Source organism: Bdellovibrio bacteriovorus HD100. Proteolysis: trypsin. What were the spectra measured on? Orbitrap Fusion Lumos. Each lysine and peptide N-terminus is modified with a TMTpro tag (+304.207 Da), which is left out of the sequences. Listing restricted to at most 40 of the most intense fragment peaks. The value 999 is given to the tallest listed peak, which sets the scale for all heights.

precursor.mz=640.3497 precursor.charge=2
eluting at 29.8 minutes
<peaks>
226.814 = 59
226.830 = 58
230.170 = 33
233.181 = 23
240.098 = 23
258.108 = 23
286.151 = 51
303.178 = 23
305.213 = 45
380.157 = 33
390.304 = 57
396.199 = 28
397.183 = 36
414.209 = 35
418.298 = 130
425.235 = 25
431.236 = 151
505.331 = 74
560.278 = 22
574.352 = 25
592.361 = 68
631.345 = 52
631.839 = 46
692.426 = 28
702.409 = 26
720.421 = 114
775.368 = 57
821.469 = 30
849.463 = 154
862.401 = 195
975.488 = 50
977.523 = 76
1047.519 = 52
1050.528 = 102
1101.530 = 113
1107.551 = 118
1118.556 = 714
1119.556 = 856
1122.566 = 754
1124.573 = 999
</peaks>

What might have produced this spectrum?
LSSQEQQR, very high, 99%

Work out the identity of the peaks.
m/z 303.18: y2 +QR
m/z 431.24: y3 +Q
m/z 560.28: y4 +E
m/z 775.37: y6 +SQ
m/z 862.40: y7 +S
m/z 418.30: b1 +L
m/z 505.33: b2 +S
m/z 592.36: b3 +S
m/z 720.42: b4 +Q
m/z 849.46: b5 +E
m/z 977.52: b6 +Q
m/z 286.15: y2-NH3
m/z 414.21: y3-NH3
m/z 574.35: b3-H2O
m/z 702.41: b4-H2O
m/z 390.30: a1
m/z 692.43: a4
m/z 821.47: a5
m/z 631.35: precursor-H2O²⁺
m/z 631.84: precursor-NH3²⁺
m/z 305.21: whole tag

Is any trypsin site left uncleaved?
No site was missed.

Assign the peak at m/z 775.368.
The identity of the m/z 775.368 peak is y6: the last 6 residues (SQEQQR), charge 1+.